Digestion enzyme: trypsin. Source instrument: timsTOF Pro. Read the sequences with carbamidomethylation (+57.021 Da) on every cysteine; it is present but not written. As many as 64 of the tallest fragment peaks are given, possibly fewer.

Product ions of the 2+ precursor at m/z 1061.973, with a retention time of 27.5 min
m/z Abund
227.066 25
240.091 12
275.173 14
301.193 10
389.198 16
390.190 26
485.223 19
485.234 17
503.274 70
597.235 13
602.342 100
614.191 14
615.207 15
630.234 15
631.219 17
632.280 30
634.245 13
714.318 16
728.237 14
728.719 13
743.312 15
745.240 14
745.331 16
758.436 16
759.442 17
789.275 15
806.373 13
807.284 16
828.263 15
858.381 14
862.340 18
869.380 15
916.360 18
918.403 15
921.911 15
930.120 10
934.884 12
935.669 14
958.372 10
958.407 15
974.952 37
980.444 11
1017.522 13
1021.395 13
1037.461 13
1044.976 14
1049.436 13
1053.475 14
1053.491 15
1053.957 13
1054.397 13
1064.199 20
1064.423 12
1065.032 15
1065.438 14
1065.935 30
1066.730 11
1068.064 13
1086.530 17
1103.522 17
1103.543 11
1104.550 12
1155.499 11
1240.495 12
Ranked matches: {"SSTINEEDGSSEEGVVIN[Deamidated]AGK": "low"}
Fragment ions:
- 275.173: y3
- 390.190: y4
- 503.274: y5
- 602.342: y6
- 758.436: y8
- 1103.543: y11
- 974.952: y19(2+)
- 389.198: b4
- 632.280: b6
- 1086.530: y11-NH3
- 485.234: b5-H2O
- 743.312: b7-H2O
- 916.360: b9-NH3
- 1053.475: p-NH3(2+)
- 1104.550: y11 isotope